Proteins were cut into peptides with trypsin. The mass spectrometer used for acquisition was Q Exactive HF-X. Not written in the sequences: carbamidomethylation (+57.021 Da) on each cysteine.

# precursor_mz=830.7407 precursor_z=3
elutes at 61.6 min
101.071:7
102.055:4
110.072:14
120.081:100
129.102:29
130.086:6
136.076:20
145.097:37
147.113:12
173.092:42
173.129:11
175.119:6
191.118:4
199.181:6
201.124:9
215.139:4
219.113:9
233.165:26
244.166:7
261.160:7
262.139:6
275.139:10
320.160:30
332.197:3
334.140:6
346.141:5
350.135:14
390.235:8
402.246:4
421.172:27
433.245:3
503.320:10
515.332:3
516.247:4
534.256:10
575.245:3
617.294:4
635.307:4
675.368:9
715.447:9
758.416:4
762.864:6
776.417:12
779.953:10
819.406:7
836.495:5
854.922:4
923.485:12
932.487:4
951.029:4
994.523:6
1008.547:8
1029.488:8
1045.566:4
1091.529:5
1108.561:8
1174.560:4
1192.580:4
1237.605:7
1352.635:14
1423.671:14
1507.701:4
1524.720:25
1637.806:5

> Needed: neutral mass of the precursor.
That works out to 2489.200 Da: (m/z − 1.00728) × 3.

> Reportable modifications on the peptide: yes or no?
No, nothing to report.

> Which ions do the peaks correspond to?
147.113 → y1+ +K
262.139 → y2+ +D
390.235 → y3+ +K
503.320 → y4+ +I
675.368 → y6+ +GD
776.417 → y7+ +T
923.485 → y8+ +F
994.523 → y9+ +A
1108.561 → y10+ +N
1237.605 → y11+ +E
1352.635 → y12+ +D
1423.671 → y13+ +A
1524.720 → y14+ +T
762.864 → y14++
1637.806 → y15+ +I
819.406 → y15++
854.922 → y16++ +A
1029.488 → y19++ +SDF
173.092 → b2+ +TA
320.160 → b3+ +F
433.245 → b4+ +I
635.307 → b6+ +SD
129.102 → y1-H2O+
130.086 → y1-NH3+
1091.529 → y10-NH3+
1507.701 → y14-NH3+
617.294 → b6-H2O+
145.097 → a2+
173.129 → int(IS-CO)
191.118 → int(AF-CO)
201.124 → int(IS)
215.139 → int(IT)
219.113 → int(AF)
233.165 → int(FI-CO)
261.160 → int(FI)
332.197 → int(AFI)
334.140 → int(DFA)
350.135 → int(SDF)
421.172 → int(SDFA)
102.055 → imm(E)
120.081 → imm(F)

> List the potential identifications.
TAFISDFAITADENAFTGDIKDK (99%)